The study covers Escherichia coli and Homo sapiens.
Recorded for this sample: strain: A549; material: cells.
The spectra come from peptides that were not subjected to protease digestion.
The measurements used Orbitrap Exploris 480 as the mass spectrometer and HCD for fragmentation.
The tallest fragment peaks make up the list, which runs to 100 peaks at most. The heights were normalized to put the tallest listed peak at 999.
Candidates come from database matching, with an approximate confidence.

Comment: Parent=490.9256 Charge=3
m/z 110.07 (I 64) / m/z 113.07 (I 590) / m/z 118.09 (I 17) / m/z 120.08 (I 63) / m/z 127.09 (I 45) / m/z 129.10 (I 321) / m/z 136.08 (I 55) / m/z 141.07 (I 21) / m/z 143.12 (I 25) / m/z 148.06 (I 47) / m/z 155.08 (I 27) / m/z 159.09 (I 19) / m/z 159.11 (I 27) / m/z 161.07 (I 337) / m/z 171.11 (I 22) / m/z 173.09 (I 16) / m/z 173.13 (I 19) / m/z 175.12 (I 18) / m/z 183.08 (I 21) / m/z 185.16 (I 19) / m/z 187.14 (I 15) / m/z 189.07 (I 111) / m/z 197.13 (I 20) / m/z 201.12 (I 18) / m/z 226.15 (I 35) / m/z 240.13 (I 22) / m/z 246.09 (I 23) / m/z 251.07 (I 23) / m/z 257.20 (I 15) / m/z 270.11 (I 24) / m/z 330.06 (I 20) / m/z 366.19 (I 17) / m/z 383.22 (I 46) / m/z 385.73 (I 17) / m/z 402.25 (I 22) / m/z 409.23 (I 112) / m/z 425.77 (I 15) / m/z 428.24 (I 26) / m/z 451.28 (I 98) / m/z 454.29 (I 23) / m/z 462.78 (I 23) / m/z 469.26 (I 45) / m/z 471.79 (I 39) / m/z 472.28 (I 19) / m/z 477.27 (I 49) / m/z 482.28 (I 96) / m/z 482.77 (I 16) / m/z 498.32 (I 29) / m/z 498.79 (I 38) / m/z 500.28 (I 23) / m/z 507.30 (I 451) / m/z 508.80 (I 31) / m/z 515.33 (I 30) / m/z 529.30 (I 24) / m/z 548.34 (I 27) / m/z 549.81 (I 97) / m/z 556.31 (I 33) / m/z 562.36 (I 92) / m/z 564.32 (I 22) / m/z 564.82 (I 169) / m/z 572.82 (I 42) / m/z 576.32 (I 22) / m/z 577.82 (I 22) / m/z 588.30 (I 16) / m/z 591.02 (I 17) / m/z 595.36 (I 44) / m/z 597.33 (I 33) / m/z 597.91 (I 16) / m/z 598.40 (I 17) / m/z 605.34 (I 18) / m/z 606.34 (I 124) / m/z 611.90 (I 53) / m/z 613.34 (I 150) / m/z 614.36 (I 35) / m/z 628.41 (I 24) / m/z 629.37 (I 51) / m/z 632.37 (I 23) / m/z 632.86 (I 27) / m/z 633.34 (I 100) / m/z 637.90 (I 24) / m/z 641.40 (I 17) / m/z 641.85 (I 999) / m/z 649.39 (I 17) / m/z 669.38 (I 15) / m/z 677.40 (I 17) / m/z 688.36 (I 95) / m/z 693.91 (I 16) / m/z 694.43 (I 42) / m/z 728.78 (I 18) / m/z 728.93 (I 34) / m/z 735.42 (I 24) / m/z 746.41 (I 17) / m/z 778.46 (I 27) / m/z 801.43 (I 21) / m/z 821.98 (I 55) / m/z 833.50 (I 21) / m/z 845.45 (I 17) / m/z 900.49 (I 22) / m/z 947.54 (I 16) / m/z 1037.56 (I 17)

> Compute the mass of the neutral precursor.
With 1.00728 as the proton mass, (m/z − 1.00728) × 3 = 1469.755 Da.

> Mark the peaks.
641.85 is y11(2+), 507.30 is y8(2+), 161.07 is a2, 564.82 is y9(2+), 613.34 is y10(2+), 409.23 is y10(3+), 189.07 is b2, 633.34 is y11-17(2+), 482.28 is y4, 110.07 is Imm-H, 136.08 is Imm-Y, 383.22 is y3, 127.09 is int. GP-28, 595.36 is y5, 694.43 is y6, 498.79 is y8-17(2+), 556.31 is y9-17(2+), 155.08 is int. GP, 428.24 is y11(3+), 270.11 is int. GPD, 246.09 is b3, 366.19 is y3-17, 425.77 is y7(2+)

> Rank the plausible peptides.
GMGPDYRVLVHRA, 99%